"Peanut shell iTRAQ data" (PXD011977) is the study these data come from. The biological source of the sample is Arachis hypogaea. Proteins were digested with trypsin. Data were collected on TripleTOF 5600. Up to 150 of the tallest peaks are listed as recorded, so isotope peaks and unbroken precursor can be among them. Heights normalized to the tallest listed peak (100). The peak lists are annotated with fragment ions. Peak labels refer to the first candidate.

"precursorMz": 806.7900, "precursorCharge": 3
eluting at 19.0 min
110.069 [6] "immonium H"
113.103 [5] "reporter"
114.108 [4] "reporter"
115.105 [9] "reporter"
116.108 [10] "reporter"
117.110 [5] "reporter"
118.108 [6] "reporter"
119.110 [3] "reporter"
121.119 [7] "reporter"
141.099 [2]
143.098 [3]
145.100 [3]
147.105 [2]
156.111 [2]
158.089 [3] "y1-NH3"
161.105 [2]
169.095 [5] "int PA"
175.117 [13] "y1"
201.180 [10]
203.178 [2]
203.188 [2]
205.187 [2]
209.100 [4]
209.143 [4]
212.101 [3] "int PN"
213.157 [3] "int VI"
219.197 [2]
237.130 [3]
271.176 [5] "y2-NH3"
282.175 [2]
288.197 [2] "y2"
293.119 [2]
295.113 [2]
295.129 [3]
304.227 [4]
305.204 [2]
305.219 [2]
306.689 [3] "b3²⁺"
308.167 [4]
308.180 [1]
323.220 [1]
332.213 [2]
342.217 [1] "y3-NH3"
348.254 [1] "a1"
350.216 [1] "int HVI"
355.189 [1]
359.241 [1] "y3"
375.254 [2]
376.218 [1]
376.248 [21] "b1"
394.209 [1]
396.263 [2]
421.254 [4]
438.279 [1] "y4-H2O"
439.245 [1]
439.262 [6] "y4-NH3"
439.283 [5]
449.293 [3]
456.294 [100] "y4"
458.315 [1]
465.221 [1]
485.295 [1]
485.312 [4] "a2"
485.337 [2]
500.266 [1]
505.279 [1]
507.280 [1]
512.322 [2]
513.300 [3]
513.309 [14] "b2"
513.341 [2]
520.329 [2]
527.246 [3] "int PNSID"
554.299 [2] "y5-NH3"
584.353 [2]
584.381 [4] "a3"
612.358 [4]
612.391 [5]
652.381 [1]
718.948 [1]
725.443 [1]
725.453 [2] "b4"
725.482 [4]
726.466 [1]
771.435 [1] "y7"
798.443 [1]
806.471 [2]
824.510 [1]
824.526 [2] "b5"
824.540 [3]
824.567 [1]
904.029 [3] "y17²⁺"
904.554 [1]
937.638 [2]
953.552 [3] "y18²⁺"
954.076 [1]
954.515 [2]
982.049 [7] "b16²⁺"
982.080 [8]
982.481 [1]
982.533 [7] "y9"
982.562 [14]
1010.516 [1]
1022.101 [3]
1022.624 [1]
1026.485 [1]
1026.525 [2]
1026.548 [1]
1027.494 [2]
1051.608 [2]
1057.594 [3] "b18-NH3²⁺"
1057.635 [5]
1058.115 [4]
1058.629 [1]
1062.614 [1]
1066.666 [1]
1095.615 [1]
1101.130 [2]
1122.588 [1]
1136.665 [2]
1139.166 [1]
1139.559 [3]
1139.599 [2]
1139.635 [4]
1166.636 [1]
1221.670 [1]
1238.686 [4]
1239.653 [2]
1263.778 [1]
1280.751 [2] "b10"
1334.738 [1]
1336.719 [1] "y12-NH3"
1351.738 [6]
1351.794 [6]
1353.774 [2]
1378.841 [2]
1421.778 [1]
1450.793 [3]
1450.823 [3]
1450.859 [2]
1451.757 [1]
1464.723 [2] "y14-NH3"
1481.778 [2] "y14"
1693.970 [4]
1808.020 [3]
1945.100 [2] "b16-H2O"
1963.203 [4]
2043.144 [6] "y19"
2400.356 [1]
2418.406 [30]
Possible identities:
1. (+304.21)-AHVIVIGATNRPNSIDPALR [secure]
Theoretical neutral mass: 2417.3810 Da
Share of listed intensity explained: 51%